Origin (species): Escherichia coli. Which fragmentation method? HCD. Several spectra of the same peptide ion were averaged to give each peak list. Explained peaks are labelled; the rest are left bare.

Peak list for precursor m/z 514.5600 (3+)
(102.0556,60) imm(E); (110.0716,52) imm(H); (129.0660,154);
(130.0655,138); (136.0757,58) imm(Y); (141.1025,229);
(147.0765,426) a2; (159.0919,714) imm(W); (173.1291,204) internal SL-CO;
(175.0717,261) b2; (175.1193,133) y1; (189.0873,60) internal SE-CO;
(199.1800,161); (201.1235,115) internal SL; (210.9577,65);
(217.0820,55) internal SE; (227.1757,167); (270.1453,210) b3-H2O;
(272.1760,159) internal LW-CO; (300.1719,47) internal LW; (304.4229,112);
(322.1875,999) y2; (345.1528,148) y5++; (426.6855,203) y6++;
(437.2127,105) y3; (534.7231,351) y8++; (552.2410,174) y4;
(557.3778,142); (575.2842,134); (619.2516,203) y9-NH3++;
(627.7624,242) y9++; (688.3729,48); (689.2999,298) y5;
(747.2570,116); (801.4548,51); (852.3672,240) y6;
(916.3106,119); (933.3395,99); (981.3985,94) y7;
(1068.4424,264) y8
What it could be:
  SSLWSEYHDDFR	99%
PTMs: none
Formula: C69H92N18O23
Order not fixed by the main ion series: none